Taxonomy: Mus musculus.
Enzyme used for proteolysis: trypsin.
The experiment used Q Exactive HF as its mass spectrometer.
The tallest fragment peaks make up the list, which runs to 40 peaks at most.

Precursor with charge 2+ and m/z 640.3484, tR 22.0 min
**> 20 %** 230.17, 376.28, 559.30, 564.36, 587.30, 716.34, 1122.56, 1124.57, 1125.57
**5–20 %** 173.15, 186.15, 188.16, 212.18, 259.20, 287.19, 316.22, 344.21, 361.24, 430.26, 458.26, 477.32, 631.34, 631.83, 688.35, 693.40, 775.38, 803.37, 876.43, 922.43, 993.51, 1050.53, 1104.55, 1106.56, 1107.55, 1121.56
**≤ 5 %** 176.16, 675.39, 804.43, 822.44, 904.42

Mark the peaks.
y1 +K[TMT6plex] 376.28 | y2 +T 477.32 | y3 +S 564.36 | y4 +E 693.40 | y5 +E 822.44 | y7 +GN 993.51 | b1 +[TMT6plex]-G 287.19 | b2 +G 344.21 | b3 +N 458.26 | b4 +E 587.30 | b5 +E 716.34 | b6 +S 803.37 | b7 +T 904.42 | y4-H2O 675.39 | y5-H2O 804.43 | a1 259.20 | a2 316.22 | a3 430.26 | a4 559.30 | a5 688.35 | a6 775.38 | a7 876.43 | parent-H2O²⁺ 631.34 | parent-NH3²⁺ 631.83 | cleaved tag 230.17

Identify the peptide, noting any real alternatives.
1) [TMT6plex]-GGNEESTK[TMT6plex] (confidence 99%)

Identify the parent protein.
Superoxide dismutase [Cu-Zn] (Sod1, P08228), residues 130 to 137.